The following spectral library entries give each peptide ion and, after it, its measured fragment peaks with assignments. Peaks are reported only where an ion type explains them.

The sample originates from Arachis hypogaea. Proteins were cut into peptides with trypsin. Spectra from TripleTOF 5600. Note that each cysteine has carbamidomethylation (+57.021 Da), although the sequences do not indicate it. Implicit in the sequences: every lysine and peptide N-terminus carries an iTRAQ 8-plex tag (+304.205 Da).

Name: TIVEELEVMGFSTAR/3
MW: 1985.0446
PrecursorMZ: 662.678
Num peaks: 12
175.1200 36 y1
305.2163 62 whole tag
434.2377 33 y4
519.3536 37 b2
618.4212 30 b3
638.3215 100 y6
747.4672 36 b4
769.3682 61 y7
868.4437 39 y8
876.4903 52 b5
989.5629 21 b6
1118.6089 32 b7
Estimated confidence: secure